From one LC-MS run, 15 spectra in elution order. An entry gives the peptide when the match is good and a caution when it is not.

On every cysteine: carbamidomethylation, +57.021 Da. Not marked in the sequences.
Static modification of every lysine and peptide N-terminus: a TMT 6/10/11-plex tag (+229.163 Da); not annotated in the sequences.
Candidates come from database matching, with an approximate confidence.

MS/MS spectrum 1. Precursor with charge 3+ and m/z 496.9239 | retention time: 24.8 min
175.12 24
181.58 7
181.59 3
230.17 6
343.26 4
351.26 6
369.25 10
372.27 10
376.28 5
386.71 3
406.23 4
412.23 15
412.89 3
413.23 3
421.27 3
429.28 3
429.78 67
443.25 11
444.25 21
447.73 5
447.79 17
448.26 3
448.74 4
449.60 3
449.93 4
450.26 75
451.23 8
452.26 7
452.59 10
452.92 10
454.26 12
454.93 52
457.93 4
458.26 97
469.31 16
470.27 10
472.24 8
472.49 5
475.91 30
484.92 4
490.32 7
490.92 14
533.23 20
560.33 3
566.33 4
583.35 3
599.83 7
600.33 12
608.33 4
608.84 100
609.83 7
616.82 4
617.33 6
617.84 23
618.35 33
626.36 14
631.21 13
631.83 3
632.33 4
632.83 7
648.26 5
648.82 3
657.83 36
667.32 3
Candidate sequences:
- KRDSSS[Phospho]DR | 50%
- KRDSS[Phospho]SDR | 30%
- KRDS[Phospho]SSDR | 5%
Peak assignments under the best match: 608.84 = b7-H3PO4++, 429.78 = b3++, 657.83 = b7++, 175.12 = y1, 533.23 = y5-H3PO4, 490.92 = precursor-H2O+++, 631.21 = y5, 372.27 = b2++, 230.17 = cleaved tag, 648.26 = y6-H3PO4, 421.27 = b3-NH3++, 648.82 = b7-H2O++

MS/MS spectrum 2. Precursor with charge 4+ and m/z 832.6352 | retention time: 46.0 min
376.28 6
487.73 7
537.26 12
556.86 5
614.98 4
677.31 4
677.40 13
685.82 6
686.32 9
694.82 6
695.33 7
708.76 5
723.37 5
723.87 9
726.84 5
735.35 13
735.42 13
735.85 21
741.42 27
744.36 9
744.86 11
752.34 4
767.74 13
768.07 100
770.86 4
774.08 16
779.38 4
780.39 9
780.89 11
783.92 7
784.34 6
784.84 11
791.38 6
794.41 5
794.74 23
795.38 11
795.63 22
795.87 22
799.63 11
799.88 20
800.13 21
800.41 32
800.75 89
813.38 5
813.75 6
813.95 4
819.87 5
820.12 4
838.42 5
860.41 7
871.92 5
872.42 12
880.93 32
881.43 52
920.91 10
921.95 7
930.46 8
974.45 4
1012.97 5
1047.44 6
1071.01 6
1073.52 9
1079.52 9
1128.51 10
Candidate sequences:
- HTYNDNVS[Phospho]NNVSNNNNIQGEYNHK | 85%
Elemental formula: C130[13C]8H210N41[15N]2O51P
Order not shown by the fragments: H1-D5, S8-N10, S12-N13, N15-H23
Peak assignments: 881.43 = y13++ M+1, 880.93 = y13++, 735.85 = b11-H3PO4++ M+1, 735.35 = b11-H3PO4++, 872.42 = y13-NH3++, 537.26 = b7++, 780.89 = y11++ M+1, 784.84 = b11++ M+1, 1073.52 = b7, 780.39 = y11++, 686.32 = b10-H3PO4++ M+1, 930.46 = y14++, 860.41 = b5, 487.73 = b6++, 921.95 = y14-NH3++, 784.34 = b11++, 685.82 = b10-H3PO4++, 1047.44 = b16-NH3++, 376.28 = y1, 871.92 = y13-H2O++, 723.37 = y10++, 974.45 = b6, 752.34 = y17+++

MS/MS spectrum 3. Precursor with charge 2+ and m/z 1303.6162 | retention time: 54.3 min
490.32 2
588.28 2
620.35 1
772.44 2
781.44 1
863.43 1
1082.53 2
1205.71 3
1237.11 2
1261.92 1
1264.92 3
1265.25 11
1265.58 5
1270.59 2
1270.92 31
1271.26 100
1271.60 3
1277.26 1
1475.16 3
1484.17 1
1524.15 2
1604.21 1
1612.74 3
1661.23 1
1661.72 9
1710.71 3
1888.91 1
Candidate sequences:
- DMNETNS[Phospho]NADIKDDEK | 40%
- DMNET[Phospho]NSNADIKDDEK | 20%
Peak assignments under the best match: 1205.71 = y6, 1082.53 = y15-H3PO4++, 620.35 = y3, 1888.91 = b13-H3PO4

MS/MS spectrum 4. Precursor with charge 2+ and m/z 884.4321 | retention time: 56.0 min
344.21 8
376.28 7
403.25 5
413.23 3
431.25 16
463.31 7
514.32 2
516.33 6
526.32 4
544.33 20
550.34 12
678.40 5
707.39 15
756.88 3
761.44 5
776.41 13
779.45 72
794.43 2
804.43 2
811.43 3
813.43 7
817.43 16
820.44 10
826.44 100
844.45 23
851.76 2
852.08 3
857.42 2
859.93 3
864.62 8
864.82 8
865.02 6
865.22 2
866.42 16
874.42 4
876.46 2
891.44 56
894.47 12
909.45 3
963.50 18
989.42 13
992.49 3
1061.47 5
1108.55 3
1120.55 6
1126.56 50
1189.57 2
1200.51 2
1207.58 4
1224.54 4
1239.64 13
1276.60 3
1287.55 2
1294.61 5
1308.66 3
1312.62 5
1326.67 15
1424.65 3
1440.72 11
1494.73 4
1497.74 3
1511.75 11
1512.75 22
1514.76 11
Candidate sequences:
- NSIYS[Phospho]DTQSSK | 99%
Elemental formula: C66[13C]8H121N16[15N]2O29P
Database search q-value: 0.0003
Order not shown by the fragments: none
Peak assignments: 779.45 = y5, 891.44 = b6-H3PO4, 1126.56 = y8-H3PO4, 544.33 = b3, 963.50 = y7-H3PO4, 431.25 = b2, 1326.67 = y10-H3PO4, 707.39 = b4, 1239.64 = y9-H3PO4, 989.42 = b6, 776.41 = b5-H3PO4, 894.47 = y6, 550.34 = y3, 344.21 = b1, 376.28 = y1, 463.31 = y2, 1120.55 = b8-H3PO4, 516.33 = a3, 761.44 = y5-H2O, 403.25 = a2, 1061.47 = y7, 678.40 = y4, 1294.61 = b10-H3PO4, 526.32 = b3-H2O, 1207.58 = b9-H3PO4, 1224.54 = y8, 992.49 = b7-H3PO4, 1424.65 = y10, 413.23 = b2-H2O, 876.46 = y6-H2O, 1200.51 = b8-H2O, 1287.55 = b9-H2O

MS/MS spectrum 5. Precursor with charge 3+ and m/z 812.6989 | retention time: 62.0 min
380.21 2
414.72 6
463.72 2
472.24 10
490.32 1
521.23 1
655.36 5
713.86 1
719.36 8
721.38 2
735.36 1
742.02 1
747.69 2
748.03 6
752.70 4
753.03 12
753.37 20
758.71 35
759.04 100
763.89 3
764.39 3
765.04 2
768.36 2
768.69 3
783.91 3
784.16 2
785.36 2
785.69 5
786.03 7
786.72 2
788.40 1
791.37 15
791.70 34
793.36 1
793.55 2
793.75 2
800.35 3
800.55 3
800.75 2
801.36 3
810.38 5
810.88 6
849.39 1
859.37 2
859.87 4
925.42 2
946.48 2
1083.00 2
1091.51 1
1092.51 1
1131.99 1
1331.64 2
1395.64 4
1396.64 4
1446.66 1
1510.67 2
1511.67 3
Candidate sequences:
- M[Oxidation]NLDLNYGNDDS[Phospho]LNNSRR | 70%
- M[Oxidation]NLDLNYGNDDSLNNS[Phospho]RR | 20%
Peak assignments under the best match: 791.70 = precursor-CH4SO+++ M+1, 791.37 = precursor-CH4SO+++, 472.24 = y8-H3PO4++, 719.36 = b4, 810.88 = y14-H3PO4++ M+1, 414.72 = y7-H3PO4++, 655.36 = b4-CH4SO, 810.38 = y14-H3PO4++, 859.87 = y14++ M+1, 1396.64 = b10 M+1, 1395.64 = b10, 1511.67 = b11 M+1, 859.37 = y14++, 463.72 = y7++, 380.21 = y6++, 1510.67 = b11, 1331.64 = b10-CH4SO, 946.48 = b6, 521.23 = y8++, 1446.66 = b11-CH4SO

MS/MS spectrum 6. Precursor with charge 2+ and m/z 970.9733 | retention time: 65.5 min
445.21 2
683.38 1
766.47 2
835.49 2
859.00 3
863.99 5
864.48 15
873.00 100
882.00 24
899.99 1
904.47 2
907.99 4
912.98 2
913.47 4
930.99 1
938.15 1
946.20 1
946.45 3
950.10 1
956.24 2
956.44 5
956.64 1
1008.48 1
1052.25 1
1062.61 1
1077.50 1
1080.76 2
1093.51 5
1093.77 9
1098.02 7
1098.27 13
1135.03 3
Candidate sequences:
- NRNS[Phospho]NIS[Phospho]NLYK | 90%
Elemental formula: C71[13C]8H133N21[15N]2O29P2
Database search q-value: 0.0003
Order not shown by the fragments: N1-I6, N8-K11
Peak assignments: 766.47 = y4, 835.49 = y5-H3PO4, 1008.48 = b6, 683.38 = b4-H3PO4, 1077.50 = b7-H3PO4, 1062.61 = y7-H3PO4

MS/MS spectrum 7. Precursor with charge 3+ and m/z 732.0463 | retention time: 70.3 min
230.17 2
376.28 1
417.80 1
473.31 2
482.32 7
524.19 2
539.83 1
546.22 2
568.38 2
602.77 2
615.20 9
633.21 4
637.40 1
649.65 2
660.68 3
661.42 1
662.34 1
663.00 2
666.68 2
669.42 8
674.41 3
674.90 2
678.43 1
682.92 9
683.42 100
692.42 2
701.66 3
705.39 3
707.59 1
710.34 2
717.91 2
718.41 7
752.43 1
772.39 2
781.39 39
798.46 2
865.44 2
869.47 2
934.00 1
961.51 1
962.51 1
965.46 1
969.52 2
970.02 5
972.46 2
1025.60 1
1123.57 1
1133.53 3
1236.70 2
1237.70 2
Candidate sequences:
- ESFS[Phospho]INEDETKK | 85%
- ES[Phospho]FSINEDETKK | 5%
Elemental formula: C84[13C]12H156N18[15N]3O34P
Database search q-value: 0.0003
Order not shown by the fragments: E1-S4, I5-E7, T10-K11
Peak assignments under the best match: 482.32 = y4++, 1133.53 = b8-H3PO4, 717.91 = y8++, 869.47 = y11-H3PO4++, 230.17 = cleaved tag, 473.31 = y4-H2O++, 539.83 = y5++, 417.80 = y3++, 752.43 = y9-H3PO4++, 662.34 = b4-H3PO4, 376.28 = y1

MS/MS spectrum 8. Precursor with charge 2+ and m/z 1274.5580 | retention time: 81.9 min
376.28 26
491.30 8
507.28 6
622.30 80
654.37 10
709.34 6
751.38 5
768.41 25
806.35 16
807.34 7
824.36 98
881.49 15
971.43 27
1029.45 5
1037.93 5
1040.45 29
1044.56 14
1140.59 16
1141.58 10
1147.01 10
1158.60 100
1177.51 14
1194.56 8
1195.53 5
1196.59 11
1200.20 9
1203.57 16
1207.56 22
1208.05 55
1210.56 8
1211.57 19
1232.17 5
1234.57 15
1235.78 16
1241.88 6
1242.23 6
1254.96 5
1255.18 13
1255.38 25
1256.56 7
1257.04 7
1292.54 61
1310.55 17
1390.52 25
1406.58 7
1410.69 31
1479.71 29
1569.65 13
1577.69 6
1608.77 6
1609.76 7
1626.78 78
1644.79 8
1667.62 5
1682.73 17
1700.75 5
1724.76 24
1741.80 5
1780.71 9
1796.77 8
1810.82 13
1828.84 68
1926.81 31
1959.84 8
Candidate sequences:
- YNDSDFS[Phospho]HDNYINYDK | 99%
Elemental formula: C104[13C]8H157N24[15N]2O40P
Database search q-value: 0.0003
Order not shown by the fragments: Y1-N2, H8-D9
Peak assignments: 1158.60 = y7, 824.36 = b5, 622.30 = b3, 1626.78 = y11-H3PO4, 1828.84 = y13-H3PO4, 1292.54 = b9-H3PO4, 1926.81 = y13, 1410.69 = y9, 1479.71 = y10-H3PO4, 1040.45 = b7-H3PO4, 971.43 = b6, 376.28 = y1, 768.41 = y4, 1390.52 = b9, 1724.76 = y11, 1682.73 = b12-H3PO4, 1140.59 = y7-H2O, 806.35 = b5-H2O, 881.49 = y5, 1177.51 = b8-H3PO4, 1044.56 = y6, 1569.65 = b11-H3PO4, 1141.58 = y7-NH3, 654.37 = y3, 1780.71 = b12, 1796.77 = b13-H3PO4, 1959.84 = b14-H3PO4, 491.30 = y2, 807.34 = b5-NH3, 1406.58 = b10-H3PO4, 1577.69 = y10, 507.28 = b2, 709.34 = b4, 1029.45 = y15-H3PO4++, 1741.80 = y12-H3PO4, 751.38 = y4-NH3, 1667.62 = b11, 1037.93 = b15-H3PO4++

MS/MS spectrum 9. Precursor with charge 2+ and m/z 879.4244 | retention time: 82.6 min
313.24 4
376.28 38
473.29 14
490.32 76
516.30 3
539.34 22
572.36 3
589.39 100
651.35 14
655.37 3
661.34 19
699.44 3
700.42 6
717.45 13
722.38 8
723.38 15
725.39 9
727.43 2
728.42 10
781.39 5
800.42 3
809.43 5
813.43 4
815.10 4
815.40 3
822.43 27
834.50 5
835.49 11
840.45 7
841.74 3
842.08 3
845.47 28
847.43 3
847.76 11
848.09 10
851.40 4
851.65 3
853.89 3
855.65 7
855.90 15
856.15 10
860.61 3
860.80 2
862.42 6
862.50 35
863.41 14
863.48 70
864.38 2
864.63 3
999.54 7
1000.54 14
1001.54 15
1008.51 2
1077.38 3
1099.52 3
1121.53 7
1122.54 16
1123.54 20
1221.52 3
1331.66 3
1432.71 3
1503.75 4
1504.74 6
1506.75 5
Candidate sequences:
- TTNDYLS[Phospho]DYK | 90%
Elemental formula: C69[13C]8H119N14[15N]2O28P
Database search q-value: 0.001
Order not shown by the fragments: T1-D4, Y5-D8
Peak assignments: 376.28 = y1, 539.34 = y2, 661.34 = b4, 723.38 = y4-H3PO4, 999.54 = y6-H3PO4, 1121.53 = b8-H3PO4

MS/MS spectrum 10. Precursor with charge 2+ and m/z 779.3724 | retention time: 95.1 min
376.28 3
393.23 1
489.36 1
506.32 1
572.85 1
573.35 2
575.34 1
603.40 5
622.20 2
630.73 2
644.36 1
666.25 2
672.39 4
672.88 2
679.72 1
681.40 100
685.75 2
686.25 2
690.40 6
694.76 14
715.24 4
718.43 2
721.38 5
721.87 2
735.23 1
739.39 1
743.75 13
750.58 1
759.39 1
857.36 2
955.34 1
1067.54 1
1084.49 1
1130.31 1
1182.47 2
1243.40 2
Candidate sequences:
- YIS[Phospho]S[Phospho]DNLK | 90%
Elemental formula: C57[13C]8H108N12[15N]2O25P2
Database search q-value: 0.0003
Order not shown by the fragments: none
Peak assignments: 603.40 = y3, 376.28 = y1, 857.36 = b5-H3PO4, 718.43 = y4, 1182.47 = b7, 575.34 = b3-H3PO4, 393.23 = b1, 506.32 = b2, 955.34 = b5, 1067.54 = y7-H3PO4, 1084.49 = b7-H3PO4, 489.36 = y2

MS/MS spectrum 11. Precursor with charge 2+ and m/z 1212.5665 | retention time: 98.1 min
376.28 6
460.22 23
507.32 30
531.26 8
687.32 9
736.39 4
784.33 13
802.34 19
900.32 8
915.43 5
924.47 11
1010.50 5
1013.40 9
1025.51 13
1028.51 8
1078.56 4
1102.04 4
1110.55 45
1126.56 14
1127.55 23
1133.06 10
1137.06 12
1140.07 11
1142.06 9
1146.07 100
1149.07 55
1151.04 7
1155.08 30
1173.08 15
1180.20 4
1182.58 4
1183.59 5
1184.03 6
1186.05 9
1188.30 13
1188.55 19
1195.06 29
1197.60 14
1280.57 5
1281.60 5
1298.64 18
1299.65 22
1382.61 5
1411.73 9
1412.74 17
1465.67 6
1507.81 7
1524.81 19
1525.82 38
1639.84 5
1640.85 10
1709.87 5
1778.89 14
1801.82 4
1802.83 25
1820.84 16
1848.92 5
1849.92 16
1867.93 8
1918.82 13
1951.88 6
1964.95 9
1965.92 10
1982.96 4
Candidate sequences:
- DDASS[Phospho]DILTATTSTNDMK | 55%
- DDAS[Phospho]SDILTATTSTNDMK | 45%
Peak assignments under the best match: 507.32 = y2, 460.22 = b2, 1299.65 = y10 M+1, 802.34 = b6-H3PO4, 1524.81 = y12, 1298.64 = y10, 1126.56 = y8, 1197.60 = y9, 1025.51 = y7, 924.47 = y6, 1013.40 = b7, 687.32 = b5-H3PO4, 1411.73 = y11, 1028.51 = b8-H3PO4, 531.26 = b3, 900.32 = b6, 376.28 = y1, 915.43 = b7-H3PO4, 1280.57 = b10-H2O, 1639.84 = y13, 736.39 = y4

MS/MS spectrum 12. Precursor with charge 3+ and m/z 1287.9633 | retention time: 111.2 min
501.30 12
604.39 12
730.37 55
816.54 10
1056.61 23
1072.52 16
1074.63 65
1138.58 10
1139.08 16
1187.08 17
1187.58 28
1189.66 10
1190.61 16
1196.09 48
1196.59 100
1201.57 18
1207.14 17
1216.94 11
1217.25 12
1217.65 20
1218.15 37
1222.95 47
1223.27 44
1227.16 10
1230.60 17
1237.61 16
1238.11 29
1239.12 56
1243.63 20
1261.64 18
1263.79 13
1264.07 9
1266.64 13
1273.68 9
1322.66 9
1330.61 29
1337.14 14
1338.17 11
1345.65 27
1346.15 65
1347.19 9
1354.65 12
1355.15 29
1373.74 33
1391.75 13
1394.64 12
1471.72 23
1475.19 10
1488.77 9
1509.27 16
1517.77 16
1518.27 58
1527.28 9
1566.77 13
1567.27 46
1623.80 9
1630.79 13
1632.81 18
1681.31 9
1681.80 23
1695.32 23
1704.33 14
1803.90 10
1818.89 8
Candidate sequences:
- RDNDNVEEEPACFLKDT[Phospho]TDEELVVEK | 75%
- RDNDNVEEEPACFLKDTT[Phospho]DEELVVEK | 15%
Peak assignments under the best match: 1196.59 = b16++ M+1, 1074.63 = y7, 1346.15 = b19-H3PO4++ M+1, 730.37 = b4, 1196.09 = b16++, 1567.27 = y22++ M+1, 1218.15 = y17-H3PO4++ M+1, 1373.74 = y10-H3PO4, 1238.11 = b17-H3PO4++ M+1, 1330.61 = b9, 1187.58 = b16-NH3++, 1345.65 = b19-H3PO4++, 1681.80 = y24++ M+1, 1056.61 = y7-H2O, 1471.72 = y10, 1217.65 = y17-H3PO4++, 1201.57 = b8, 1187.08 = b16-H2O++, 1237.61 = b17-H3PO4++, 1517.77 = y22-H3PO4++, 1139.08 = b15++ M+1, 1072.52 = b7, 1566.77 = y22++, 1266.64 = y17++, 1394.64 = b19++, 604.39 = y3, 501.30 = b2, 1138.58 = b15++, 1189.66 = y8, 816.54 = y5, 1488.77 = y11-H3PO4, 1322.66 = y18-NH3++, 1273.68 = y9-NH3, 1681.31 = y24++

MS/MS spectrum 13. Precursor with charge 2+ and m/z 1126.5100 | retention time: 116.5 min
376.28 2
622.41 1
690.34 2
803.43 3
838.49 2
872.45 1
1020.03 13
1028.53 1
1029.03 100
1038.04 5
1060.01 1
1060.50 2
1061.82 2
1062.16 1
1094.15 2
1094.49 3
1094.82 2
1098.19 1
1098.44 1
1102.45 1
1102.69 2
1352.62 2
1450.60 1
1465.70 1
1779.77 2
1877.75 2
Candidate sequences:
- CNSVIS[Phospho]NYS[Phospho]SEFVK | 80%
Peak assignments: 803.43 = b5, 690.34 = b4, 376.28 = y1, 838.49 = y5, 872.45 = b6-H3PO4, 622.41 = y3

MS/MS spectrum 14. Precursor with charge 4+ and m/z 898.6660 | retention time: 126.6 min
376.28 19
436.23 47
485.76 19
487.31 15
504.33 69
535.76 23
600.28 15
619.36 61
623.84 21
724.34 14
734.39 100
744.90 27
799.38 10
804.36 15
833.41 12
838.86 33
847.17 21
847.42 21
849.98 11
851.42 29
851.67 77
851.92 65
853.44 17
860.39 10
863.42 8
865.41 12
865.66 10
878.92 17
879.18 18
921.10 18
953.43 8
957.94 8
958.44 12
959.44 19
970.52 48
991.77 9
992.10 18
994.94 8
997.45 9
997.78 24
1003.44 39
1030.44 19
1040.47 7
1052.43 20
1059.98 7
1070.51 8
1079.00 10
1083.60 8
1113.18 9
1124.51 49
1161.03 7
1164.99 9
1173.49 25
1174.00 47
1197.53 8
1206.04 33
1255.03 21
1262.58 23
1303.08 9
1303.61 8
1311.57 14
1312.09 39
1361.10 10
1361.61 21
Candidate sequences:
- YNYERDETFCS[Phospho]LTDLEYIVHDDQK | 95%
Elemental formula: C149[13C]8H234N35[15N]2O55PS
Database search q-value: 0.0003
Order not shown by the fragments: Y1-E4, R5-D6, T8-F9, S11-D14, L15-E16
Peak assignments: 734.39 = y4, 504.33 = y2, 619.36 = y3, 1124.51 = b16-H3PO4++, 970.52 = y6, 436.23 = y5++, 1174.00 = b16++ M+1, 1003.44 = b14-H3PO4++, 838.86 = b11-H3PO4++, 1206.04 = b17-H3PO4++, 744.90 = y10++, 1173.49 = b16++, 1262.58 = b18-H3PO4++, 535.76 = b6++, 1255.03 = b17++, 623.84 = y8++, 1361.61 = b19++ M+1, 1052.43 = b14++, 376.28 = y1, 485.76 = y6++, 992.10 = b21+++ M+1, 853.44 = y5-H2O, 804.36 = b10++, 487.31 = y2-NH3, 600.28 = b7++, 1311.57 = b18++, 724.34 = b9++, 1361.10 = b19++, 799.38 = b4, 1164.99 = b16-NH3++, 991.77 = b21+++, 1083.60 = y7, 953.43 = b20+++, 1070.51 = b6, 1059.98 = b15-H3PO4++

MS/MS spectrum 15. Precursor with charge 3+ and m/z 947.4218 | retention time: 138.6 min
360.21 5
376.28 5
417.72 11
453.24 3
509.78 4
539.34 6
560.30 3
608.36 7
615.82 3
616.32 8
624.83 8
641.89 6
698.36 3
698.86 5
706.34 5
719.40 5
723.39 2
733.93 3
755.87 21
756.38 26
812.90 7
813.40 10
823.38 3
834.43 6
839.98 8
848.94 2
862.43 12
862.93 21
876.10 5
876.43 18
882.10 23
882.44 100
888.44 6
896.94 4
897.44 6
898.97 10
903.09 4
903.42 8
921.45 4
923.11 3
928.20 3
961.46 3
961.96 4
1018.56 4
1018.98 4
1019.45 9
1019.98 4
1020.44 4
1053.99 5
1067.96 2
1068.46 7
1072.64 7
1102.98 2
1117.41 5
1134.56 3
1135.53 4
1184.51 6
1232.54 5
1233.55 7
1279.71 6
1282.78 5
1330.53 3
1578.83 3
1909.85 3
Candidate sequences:
- RAFDDAITEFDNVS[Phospho]EDS[Phospho]YK | 99%
Elemental formula: C112[13C]8H182N26[15N]2O47P2
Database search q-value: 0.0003
Order not shown by the fragments: R1-D4, S14-D16
Peak assignments: 756.38 = b11++ M+1, 755.87 = b11++, 862.93 = b13++ M+1, 862.43 = b13++, 417.72 = b5++, 813.40 = b12++ M+1, 616.32 = b9-NH3++, 624.83 = b9++, 608.36 = y3-H3PO4, 812.90 = b12++, 1233.55 = y8-H3PO4 M+1, 888.44 = b6-NH3, 897.44 = b14-H3PO4++ M+1, 834.43 = b5, 539.34 = y2, 1232.54 = y8-H3PO4, 376.28 = y1, 706.34 = y3, 1117.41 = y6, 360.21 = b4++, 698.86 = b10++ M+1, 719.40 = b4, 961.96 = b15-H3PO4++ M+1, 509.78 = b7++, 896.94 = b14-H3PO4++, 1018.98 = b16-H3PO4++, 1018.56 = b7, 698.36 = b10++, 961.46 = b15-H3PO4++, 1330.53 = y8, 560.30 = b8++, 615.82 = b9-H2O++, 453.24 = b6++, 723.39 = y4-H3PO4, 1067.96 = b16++

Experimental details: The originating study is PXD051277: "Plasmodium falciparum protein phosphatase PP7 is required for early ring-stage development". In terms of species, the sample is from Plasmodium falciparum 3D7. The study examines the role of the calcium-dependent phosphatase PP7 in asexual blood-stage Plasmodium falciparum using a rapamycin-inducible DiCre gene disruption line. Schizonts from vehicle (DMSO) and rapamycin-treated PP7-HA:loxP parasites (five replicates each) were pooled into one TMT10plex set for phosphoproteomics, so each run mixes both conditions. Sample details: strain: 3D7 DiCre PP7-HA:loxP; material: schizonts (saponin-lysed parasite pellet); medium: RPMI 1640 with Albumax II in human erythrocytes; extract: SMOAC phosphopeptide enrichment, basic reversed-phase fractionation; tmt channels: vehicle (DMSO) vs rapamycin-induced PP7 disruption, 5 each; fraction: fraction 4. enzyme=trypsin. Fragmentation was carried out by CID, with Orbitrap Eclipse as the instrument.